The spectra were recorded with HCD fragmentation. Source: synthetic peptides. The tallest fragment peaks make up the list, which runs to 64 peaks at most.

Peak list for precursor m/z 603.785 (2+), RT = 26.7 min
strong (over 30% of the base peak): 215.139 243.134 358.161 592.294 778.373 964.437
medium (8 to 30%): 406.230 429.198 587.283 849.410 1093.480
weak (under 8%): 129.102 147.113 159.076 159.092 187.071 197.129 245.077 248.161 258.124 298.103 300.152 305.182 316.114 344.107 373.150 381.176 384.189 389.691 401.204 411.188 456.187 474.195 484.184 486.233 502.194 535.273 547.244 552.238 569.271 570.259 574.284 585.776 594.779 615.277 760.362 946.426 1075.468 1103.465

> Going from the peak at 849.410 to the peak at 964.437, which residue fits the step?
Delta = 115.027; match: aspartate (D) (residue mass 115.027).

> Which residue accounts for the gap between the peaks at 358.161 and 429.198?
Taking the difference yields 71.037, in agreement with alanine (A), residue mass 71.037.

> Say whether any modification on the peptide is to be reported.
No.

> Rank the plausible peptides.
1. LEDAWGETGTK - 0.99

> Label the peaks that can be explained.
129.102	y1-H2O
147.113	y1
159.076	int. TG
159.092	imm(W)
187.071	int. DA
215.139	a2
243.134	b2
245.077	int. ED
248.161	y2
258.124	int. AW
298.103	int. EDA-H2O
305.182	y3
316.114	int. EDA
358.161	b3
373.150	int. DAW
381.176	y7-NH3 2+
389.691	y7 2+
401.204	a4
406.230	y4
411.188	b4-H2O
429.198	b4
474.195	int. WGET
502.194	int. EDAW
535.273	y5
547.244	y10 2+
574.284	y6-H2O
587.283	a5
592.294	y6
594.779	precursor-H2O 2+
615.277	b5
760.362	y7-H2O
778.373	y7
849.410	y8
946.426	y9-H2O
964.437	y9
1075.468	y10-H2O
1093.480	y10

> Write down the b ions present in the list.
b2, b3, b4 and b5.

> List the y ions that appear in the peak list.
y1, y2, y3, y4, y5, y6, y7, y8, y9 and y10.

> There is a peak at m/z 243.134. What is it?
m/z 243.134: b2, the first 2 residues (LE), charge 1+.